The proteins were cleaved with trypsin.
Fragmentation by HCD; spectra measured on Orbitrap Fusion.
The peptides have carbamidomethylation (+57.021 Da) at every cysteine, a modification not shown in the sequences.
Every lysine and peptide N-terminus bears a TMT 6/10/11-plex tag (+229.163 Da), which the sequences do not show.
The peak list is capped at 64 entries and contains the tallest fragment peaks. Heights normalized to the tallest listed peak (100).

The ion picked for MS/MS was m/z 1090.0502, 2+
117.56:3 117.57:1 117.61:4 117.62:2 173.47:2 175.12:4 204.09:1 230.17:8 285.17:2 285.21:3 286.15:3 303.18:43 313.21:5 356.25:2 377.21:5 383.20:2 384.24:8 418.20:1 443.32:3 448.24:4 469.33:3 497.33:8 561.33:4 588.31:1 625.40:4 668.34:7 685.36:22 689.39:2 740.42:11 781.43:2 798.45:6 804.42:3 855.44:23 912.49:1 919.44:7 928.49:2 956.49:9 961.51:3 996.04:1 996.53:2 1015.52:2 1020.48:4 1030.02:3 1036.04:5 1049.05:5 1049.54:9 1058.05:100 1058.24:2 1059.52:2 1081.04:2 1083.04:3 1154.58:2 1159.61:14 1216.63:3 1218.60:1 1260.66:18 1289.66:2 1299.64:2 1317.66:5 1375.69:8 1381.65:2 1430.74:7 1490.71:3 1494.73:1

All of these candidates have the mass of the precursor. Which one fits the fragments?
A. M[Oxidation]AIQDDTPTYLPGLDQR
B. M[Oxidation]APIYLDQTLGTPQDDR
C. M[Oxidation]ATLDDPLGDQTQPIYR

A. Count the b and y ions that match: 21 for A, 4 for B and 3 for C.

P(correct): 99%
Fragment assignments: prec-CH4SO++ at 1058.05, y_2 at 303.18, b_6-CH4SO at 855.44, y_6 at 685.36, y_11 at 1260.66, y_10 at 1159.61, b_5-CH4SO at 740.42, b_7-CH4SO at 956.49, y_12 at 1375.69, b_2-CH4SO at 384.24, whole tag at 230.17, b_3-CH4SO at 497.33, b_11-CH4SO at 1430.74, b_6 at 919.44, y_6-NH3 at 668.34, y_7 at 798.45, b_10-CH4SO at 1317.66, b_1 at 377.21, y_1 at 175.12, b_2 at 448.24, b_7 at 1020.48, b_3 at 561.33, b_5 at 804.42, y_8 at 961.51, y_13 at 1490.71, y_2-NH3 at 286.15, prec-H2O++ at 1081.04, internal PGLD at 383.20, b_4 at 689.39, b_10 at 1381.65, y_3 at 418.20, b_9 at 1218.60, y_5 at 588.31, b_11 at 1494.73